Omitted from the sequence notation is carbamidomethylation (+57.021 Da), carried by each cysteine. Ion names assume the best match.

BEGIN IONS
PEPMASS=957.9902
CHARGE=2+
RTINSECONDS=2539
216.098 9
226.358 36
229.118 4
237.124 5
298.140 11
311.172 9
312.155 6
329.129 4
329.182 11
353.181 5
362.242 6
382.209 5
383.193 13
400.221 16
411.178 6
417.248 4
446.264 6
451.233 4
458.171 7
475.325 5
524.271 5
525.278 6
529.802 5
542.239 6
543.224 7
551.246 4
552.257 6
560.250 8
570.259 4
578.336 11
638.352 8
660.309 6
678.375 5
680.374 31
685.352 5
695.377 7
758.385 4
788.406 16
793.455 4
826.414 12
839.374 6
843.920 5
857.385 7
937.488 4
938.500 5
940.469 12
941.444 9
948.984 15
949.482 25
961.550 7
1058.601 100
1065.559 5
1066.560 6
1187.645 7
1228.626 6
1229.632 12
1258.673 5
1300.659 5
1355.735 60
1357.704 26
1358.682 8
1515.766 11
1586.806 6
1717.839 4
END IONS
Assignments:
446.264 y4
680.374 y6
793.455 y7
961.550 y9
1058.601 y10
529.802 y10^2+
1187.645 y11
1258.673 y12
1355.735 y13
678.375 y13^2+
1515.766 y14
758.385 y14^2+
1586.806 y15
216.098 b2
329.182 b3
400.221 b4
560.250 b5
857.385 b8
311.172 b3-18
312.155 b3-17
382.209 b4-18
383.193 b4-17
542.239 b5-18
543.224 b5-17
839.374 b8-18
948.984 parent-18^2+
949.482 parent-17^2+
298.140 internal PAE
329.129 internal ACP
458.171 internal CPAE
Match: QSLACPAEPPALPHGLEK, 99%
Matched intensity: 60%
Bonds covered: 11 of 17
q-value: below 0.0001
Neutral mass: 1913.966 Da

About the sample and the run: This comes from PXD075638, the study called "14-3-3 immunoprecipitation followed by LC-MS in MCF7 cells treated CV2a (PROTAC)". This one is from Homo sapiens. Experimental condition: strain: MCF7; material: cells; extract: pan-14-3-3 immunoprecipitation. Protease used: trypsin. Instrument used: Orbitrap Exploris 480. Fragmentation used: HCD.